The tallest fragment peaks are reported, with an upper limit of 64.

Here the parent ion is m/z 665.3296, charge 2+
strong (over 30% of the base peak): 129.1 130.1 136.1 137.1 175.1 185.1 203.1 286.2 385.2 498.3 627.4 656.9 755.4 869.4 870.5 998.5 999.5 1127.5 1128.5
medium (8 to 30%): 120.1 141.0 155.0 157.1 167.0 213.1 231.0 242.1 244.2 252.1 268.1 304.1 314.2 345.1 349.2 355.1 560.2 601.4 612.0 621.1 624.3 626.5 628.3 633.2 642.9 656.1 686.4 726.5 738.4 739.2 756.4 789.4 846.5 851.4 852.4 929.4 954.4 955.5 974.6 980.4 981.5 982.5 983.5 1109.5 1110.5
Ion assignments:
185.1,y1
286.2,y2
385.2,y3
498.3,y4
627.4,y5
755.4,y6
869.4,y7
998.5,y8
1127.5,y9
203.1,b2
167.0,y1-H2O
268.1,y2-H2O
738.4,y6-NH3
851.4,y7-H2O
852.4,y7-NH3
175.1,a2
304.1,a3
314.2,b3-H2O or y5^2+
628.3,y5 M+1
756.4,y6 M+1
870.5,y7 M+1
999.5,y8 M+1
1128.5,y9 M+1
Possible identities:
- TTEENQELVTR[Label:13C(6)15N(4)] (confidence 99%)
PTMs: a heavy SILAC label on R11
Molecular formula: C47[13C]6H90N12[15N]4O23
Theoretical neutral mass: 1328.6447 Da
Precursor mass error: -0.1 ppm
Backbone bonds with an ion: 9 of 10
From protein: Autophagy-related protein 16-1 (ATG16L1, Q676U5)
Position in protein: 183-193
Organism: Homo sapiens
Observed mass: 1328.645 Da

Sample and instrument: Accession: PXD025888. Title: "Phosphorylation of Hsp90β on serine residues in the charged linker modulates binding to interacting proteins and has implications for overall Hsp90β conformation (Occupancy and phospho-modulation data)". Sample species: Homo sapiens. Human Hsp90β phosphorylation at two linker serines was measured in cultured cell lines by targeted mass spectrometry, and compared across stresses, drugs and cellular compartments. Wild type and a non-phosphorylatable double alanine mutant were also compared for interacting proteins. Instrument: Orbitrap Fusion. Fragment tolerance: 0.5 m/z.